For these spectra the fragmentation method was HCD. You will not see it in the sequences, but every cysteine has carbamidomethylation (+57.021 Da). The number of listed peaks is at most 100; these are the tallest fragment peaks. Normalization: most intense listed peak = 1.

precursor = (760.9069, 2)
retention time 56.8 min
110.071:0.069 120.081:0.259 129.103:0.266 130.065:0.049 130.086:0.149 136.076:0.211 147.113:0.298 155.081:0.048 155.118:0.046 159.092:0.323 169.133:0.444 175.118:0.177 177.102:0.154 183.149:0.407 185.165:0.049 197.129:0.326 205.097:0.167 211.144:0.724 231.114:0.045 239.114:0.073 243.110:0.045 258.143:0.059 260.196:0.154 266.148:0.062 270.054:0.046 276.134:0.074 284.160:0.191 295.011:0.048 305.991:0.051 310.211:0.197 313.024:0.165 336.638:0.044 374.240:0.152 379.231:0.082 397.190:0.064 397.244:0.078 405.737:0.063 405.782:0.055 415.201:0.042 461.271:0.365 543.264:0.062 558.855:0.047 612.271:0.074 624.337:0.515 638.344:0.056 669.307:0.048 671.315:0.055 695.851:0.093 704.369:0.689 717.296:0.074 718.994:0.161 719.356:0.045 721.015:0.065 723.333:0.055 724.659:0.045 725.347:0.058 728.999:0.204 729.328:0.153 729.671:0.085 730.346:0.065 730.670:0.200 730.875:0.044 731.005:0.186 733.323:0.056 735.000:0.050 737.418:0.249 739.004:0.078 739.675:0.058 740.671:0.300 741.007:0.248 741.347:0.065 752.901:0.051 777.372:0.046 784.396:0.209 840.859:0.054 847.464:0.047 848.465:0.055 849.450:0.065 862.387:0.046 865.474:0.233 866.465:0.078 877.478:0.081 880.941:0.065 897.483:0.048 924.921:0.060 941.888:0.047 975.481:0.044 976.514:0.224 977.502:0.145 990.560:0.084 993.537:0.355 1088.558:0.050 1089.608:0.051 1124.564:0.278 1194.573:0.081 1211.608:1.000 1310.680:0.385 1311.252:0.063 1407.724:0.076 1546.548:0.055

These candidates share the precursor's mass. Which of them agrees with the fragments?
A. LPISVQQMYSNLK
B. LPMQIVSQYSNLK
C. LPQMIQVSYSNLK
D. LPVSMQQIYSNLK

D (LPVSMQQIYSNLK).

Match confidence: confident
Annotated peaks:
129.103 y(1)-18
130.086 y(1)-17
136.076 Imm-Y
147.113 y(1)
169.133 PV-28 internal
183.149 a(2)
197.129 PV internal
211.144 b(2)
260.196 y(2)
266.148 PVS-18 internal
284.160 PVS internal
310.211 b(3)
374.240 y(3)
379.231 b(4)-18
397.244 b(4)
415.201 PVSM internal
461.271 y(4)
624.337 y(5)
671.315 PVSMQQ internal
695.851 y(12)-17^2+
704.369 y(12)^2+
737.418 y(6)
784.396 b(7)
847.464 y(7)-18
865.474 y(7)
897.483 b(8)
976.514 y(8)-17
993.537 y(8)
1124.564 y(9)
1194.573 y(10)-17
1211.608 y(10)
1310.680 y(11)
1407.724 y(12)